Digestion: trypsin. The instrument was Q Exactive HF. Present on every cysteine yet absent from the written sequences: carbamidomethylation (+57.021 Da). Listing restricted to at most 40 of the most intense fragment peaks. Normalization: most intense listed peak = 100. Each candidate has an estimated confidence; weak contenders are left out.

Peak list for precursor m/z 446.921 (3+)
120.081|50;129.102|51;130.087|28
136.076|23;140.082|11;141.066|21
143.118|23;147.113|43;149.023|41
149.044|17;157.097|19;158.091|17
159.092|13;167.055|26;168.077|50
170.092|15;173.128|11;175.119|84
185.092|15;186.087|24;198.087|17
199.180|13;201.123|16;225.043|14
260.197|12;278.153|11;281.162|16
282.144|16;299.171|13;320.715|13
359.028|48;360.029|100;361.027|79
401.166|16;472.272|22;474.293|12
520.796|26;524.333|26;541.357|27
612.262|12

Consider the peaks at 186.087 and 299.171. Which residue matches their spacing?
The interval measures 113.084 and matches leucine or isoleucine (L/I), residue mass 113.084.

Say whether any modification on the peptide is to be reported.
No modifications to list.

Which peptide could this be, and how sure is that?
QGLPSSEVPIRR
Confidence: 0.99
Other possibilities: nothing close

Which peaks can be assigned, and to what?
175.119 (y1), 541.357 (y4), 320.715 (y5²⁺), 472.272 (y8²⁺), 520.796 (y9²⁺), 186.087 (b2), 299.171 (b3), 524.333 (y4-NH3), 168.077 (b2-H2O), 281.162 (b3-H2O), 282.144 (b3-NH3), 158.091 (a2), 401.166 (int. PSSE)

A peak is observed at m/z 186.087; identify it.
What appears at m/z 186.087 is b2, namely the first 2 residues (QG), charge 1+.

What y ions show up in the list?
y1, y4, y5, y8 and y9.

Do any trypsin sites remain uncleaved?
The missed-cleavage count is 1, with no cut after R11.